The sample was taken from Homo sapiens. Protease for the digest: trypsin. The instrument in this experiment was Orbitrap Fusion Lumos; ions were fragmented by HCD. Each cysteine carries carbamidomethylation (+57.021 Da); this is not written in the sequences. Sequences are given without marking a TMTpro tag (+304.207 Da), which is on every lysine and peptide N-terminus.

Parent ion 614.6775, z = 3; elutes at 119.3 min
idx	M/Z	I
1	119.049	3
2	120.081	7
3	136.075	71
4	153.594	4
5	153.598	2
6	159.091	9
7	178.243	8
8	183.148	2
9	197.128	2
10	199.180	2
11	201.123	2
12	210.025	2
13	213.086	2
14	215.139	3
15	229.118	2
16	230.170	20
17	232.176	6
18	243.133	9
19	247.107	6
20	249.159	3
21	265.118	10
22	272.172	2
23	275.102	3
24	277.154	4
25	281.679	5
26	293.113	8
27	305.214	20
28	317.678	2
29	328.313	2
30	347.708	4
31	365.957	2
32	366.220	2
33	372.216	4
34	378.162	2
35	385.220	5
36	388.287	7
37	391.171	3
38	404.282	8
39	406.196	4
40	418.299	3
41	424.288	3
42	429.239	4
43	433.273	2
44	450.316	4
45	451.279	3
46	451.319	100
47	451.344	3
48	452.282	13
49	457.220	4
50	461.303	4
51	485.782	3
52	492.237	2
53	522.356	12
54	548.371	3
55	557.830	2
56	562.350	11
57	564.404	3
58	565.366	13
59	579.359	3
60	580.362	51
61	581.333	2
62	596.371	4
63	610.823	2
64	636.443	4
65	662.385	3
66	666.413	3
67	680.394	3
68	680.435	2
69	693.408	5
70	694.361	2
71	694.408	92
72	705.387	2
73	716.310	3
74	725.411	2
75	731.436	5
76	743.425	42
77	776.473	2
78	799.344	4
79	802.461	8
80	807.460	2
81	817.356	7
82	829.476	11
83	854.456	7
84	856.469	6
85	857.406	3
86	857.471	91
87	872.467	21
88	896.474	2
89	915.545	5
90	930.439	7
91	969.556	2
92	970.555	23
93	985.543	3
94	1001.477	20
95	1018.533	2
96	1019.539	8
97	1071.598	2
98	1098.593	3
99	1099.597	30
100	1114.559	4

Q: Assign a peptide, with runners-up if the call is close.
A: FLEYLEYEK [0.99]

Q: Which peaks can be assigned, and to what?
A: {"120.081": "Imm-F", "136.075": "Imm-Y", "215.139": "LE-CO internal", "243.133": "LE internal", "249.159": "YL-CO internal", "265.118": "EY-CO internal", "275.102": "EY-H2O internal", "277.154": "YL internal", "281.679": "y2-H2O^2", "293.113": "EY internal", "305.214": "intact tag", "372.216": "y3^2", "406.196": "LEY internal", "424.288": "a1", "451.319": "y1", "452.282": "b1", "562.350": "y2-H2O", "565.366": "b2", "580.362": "y2", "666.413": "a3", "694.408": "b3", "725.411": "y3-H2O", "743.425": "y3", "829.476": "a4", "854.456": "y4-H2O", "857.471": "b4", "872.467": "y4", "970.555": "b5", "985.543": "y5", "1071.598": "a6", "1099.597": "b6"}

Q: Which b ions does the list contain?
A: b1, b2, b3, b4, b5 and b6.

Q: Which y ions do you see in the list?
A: y1, y2, y3, y4 and y5.

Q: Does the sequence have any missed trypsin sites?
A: Missed cleavages: none.